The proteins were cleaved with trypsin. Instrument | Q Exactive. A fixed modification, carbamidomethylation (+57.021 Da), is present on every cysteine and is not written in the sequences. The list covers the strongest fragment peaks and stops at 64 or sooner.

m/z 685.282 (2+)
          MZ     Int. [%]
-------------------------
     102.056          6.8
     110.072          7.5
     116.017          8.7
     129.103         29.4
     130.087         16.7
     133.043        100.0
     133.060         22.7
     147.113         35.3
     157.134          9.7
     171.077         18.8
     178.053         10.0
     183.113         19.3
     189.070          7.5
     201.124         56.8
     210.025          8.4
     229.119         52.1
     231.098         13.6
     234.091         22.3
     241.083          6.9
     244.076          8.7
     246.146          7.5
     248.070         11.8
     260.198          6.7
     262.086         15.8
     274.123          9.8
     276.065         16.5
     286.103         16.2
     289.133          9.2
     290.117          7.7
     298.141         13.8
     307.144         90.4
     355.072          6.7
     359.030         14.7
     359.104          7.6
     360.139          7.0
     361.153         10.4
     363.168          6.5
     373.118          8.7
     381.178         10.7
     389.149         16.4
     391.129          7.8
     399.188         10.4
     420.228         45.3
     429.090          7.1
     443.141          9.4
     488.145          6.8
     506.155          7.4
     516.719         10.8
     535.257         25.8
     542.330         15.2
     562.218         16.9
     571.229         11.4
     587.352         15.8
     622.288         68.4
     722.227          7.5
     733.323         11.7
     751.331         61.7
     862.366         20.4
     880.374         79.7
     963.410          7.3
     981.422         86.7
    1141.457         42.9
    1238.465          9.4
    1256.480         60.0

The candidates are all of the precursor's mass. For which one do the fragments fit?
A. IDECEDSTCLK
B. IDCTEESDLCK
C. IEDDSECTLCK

Best fit: B
Matches among the b and y ions: 7 for A, 13 for B and 4 for C.

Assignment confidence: almost certain, 99%
Ion assignments:
102.056: immonium E
129.103: y1-H2O
130.087: y1-NH3
133.043: immonium C(cam)
147.113: y1
201.124: a2
229.119: b2
231.098: internal TE
234.091: internal CT-CO
244.076: internal CT-H2O
248.070: internal DC-CO
262.086: internal CT
274.123: internal LC
276.065: internal DC
289.133: y2-H2O
290.117: y2-NH3
307.144: y2
360.139: internal TEE
361.153: a3
373.118: internal CTE-H2O
389.149: b3
391.129: internal CTE
420.228: y3
506.155: internal DCTE
535.257: y4
571.229: y9++
622.288: y5
733.323: y6-H2O
751.331: y6
862.366: y7-H2O
880.374: y7
963.410: y8-H2O
981.422: y8
1141.457: y9
1238.465: y10-H2O
1256.480: y10